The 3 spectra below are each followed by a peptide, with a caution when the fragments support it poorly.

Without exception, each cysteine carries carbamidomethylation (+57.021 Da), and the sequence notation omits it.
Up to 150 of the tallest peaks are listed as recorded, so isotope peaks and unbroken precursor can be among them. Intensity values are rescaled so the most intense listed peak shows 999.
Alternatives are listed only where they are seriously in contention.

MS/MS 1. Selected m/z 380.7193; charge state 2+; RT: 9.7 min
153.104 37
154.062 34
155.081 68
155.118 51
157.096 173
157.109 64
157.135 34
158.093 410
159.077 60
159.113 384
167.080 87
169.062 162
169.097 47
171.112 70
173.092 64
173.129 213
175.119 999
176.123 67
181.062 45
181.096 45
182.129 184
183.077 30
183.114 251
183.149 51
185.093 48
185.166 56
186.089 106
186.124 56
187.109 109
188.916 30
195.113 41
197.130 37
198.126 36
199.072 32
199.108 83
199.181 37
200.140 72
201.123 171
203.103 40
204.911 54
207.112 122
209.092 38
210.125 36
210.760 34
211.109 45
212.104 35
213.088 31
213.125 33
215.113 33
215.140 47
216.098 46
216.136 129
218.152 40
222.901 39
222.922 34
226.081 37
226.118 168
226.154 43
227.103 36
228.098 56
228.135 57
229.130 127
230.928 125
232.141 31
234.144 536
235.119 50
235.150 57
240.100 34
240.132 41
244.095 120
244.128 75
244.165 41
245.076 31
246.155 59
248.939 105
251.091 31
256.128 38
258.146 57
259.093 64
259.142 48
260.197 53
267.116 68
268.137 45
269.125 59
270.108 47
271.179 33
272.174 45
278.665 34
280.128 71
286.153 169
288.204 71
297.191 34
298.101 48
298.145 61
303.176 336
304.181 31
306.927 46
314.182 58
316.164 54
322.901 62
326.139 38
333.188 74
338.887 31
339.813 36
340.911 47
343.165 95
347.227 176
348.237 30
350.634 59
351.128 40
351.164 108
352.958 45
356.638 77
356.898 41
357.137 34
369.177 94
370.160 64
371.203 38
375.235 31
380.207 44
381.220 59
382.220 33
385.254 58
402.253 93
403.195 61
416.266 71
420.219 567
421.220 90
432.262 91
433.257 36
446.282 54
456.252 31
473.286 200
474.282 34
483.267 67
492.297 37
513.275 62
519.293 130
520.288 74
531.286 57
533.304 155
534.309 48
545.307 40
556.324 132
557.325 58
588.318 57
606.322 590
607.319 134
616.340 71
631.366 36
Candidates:
- REAVAGR picked at isotope +2 (prob. 0.60)
Labelled peaks: 157.109 y1-H2O, 158.093 y1-NH3, 175.119 y1, 176.123 y1 M+1, 215.113 y2-NH3, 228.135 int(VAG), 232.141 y2, 268.137 b2-H2O, 269.125 b2-NH3, 286.153 b2, 303.176 y3, 304.181 y3 M+1, 371.203 prec-NH3^2, 402.253 y4, 456.252 b4, 473.286 y5

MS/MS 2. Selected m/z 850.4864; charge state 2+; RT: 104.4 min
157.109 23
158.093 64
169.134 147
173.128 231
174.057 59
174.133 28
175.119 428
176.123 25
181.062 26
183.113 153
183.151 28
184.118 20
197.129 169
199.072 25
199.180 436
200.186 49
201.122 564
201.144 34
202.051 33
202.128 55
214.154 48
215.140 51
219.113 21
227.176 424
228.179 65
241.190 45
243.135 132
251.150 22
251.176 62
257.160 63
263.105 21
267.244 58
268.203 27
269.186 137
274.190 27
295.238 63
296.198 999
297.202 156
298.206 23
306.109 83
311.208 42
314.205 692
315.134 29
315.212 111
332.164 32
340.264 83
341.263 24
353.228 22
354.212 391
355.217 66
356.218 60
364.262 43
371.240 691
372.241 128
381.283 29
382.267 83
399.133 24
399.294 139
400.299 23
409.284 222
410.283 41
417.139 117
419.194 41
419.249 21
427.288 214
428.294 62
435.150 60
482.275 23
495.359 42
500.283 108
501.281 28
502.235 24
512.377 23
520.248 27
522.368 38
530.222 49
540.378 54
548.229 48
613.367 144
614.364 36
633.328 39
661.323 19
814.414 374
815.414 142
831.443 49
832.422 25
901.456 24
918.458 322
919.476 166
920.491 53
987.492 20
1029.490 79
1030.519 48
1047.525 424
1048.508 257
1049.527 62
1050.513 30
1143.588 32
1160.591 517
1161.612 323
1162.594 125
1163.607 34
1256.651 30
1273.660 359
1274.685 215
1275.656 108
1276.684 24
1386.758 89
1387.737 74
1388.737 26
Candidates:
- ISLLLIESW(diox)LEPVR (prob. 0.90)
Monoisotopic mass: 1698.9556 Da | Backbone bonds with an ion: 12 of 13
Labelled peaks: 157.109 y1-H2O, 158.093 y1-NH3, 169.134 int(PV-CO), 173.128 a2, 174.133 a2 M+1, 175.119 y1, 176.123 y1 M+1, 183.113 b2-H2O, 184.118 b2-H2O M+1, 197.129 int(PV), 199.180 int(LL-CO), 201.122 b2, 202.128 b2 M+1, 215.140 int(IE-CO), 227.176 int(LL), 228.179 int(LL) M+1, 243.135 int(IE), 257.160 y2-NH3, 274.190 y2, 296.198 b3-H2O, 297.202 b3-H2O M+1, 298.206 b3-H2O M+2, 306.109 int(SW(diox)), 314.205 b3, 353.228 y3-H2O, 354.212 y3-NH3, 355.217 y3-NH3 M+1, 356.218 int(LIE), 371.240 y3, 372.241 y3 M+1, 399.294 a4, 400.299 a4 M+1, 409.284 b4-H2O, 417.139 int(ESW(diox)-H2O), 419.194 int(SW(diox)L), 427.288 b4, 428.294 b4 M+1, 435.150 int(ESW(diox)), 482.275 y4-H2O, 500.283 y4, 501.281 y4 M+1, 512.377 a5, 522.368 b5-H2O, 540.378 b5, 613.367 y5, 814.414 y6-NH3, 815.414 y6-NH3 M+1, 831.443 y6, 901.456 y7-NH3, 918.458 y7, 1029.490 y8-H2O, 1047.525 y8, 1143.588 y9-NH3, 1160.591 y9, 1256.651 y10-NH3, 1273.660 y10, 1386.758 y11

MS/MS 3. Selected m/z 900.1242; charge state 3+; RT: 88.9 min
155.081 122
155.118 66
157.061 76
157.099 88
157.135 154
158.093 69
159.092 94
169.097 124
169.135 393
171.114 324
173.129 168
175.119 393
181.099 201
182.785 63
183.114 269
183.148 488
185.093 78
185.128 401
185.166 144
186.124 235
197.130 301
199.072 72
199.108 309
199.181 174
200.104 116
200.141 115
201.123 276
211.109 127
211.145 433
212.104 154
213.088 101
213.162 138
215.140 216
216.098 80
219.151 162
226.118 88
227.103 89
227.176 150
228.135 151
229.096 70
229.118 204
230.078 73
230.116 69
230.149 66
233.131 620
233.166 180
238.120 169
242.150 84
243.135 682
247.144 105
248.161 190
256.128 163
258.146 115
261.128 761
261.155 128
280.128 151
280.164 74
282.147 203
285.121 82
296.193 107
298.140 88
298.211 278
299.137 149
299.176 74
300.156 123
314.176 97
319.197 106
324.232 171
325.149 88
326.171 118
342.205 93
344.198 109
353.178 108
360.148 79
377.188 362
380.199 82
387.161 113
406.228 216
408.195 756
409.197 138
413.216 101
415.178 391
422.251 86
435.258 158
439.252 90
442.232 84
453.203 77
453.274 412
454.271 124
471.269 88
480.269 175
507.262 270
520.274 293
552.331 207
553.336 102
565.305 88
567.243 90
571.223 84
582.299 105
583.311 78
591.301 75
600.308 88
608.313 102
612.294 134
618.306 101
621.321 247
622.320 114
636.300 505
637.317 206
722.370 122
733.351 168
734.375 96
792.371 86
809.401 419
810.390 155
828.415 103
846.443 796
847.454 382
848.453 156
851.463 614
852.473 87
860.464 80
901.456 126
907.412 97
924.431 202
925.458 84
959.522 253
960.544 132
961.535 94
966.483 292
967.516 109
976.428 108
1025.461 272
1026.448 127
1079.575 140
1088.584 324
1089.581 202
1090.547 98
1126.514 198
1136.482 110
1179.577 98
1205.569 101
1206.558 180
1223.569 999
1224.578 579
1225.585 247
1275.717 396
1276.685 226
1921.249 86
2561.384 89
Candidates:
- M(ox)LFVEPILEVSSLPTTN(deam)STTNSATK picked at isotope +1 (prob. 0.90)
Monoisotopic mass: 2696.3466 Da | Backbone bonds with an ion: 19 of 24
Labelled peaks: 197.130 b2-CH4SO, 230.149 y2-H2O, 233.131 a2, 248.161 y2, 261.128 b2, 282.147 int(PTT-H2O), 300.156 int(PTT), 319.197 y3, 326.171 int(VEP), 344.198 b3-CH4SO, 353.178 y7-NH3^2, 380.199 a3, 406.228 y4, 408.195 b3, 409.197 b3 M+1, 439.252 int(VEPI), 453.274 int(EPIL), 507.262 b4, 520.274 y5, 608.313 a5, 612.294 y12^2, 618.306 b5-H2O, 621.321 y6, 622.320 y6 M+1, 636.300 b5, 722.370 y7, 733.351 b6, 792.371 y8-NH3, 809.401 y8, 846.443 b7, 847.454 b7 M+1, 848.453 b7 M+2, 907.412 y9-NH3, 924.431 y9, 959.522 b8, 1025.461 y10, 1088.584 b9, 1089.581 b9 M+1, 1126.514 y11, 1205.569 y12-H2O, 1206.558 y12-NH3, 1223.569 y12, 1224.578 y12 M+1, 1225.585 y12 M+2

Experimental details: The origin of the sample is Homo sapiens. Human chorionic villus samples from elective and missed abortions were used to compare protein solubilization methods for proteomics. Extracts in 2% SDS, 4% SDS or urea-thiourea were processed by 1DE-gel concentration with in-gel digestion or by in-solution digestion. The digesting enzyme was trypsin. Which instrument? Q Exactive.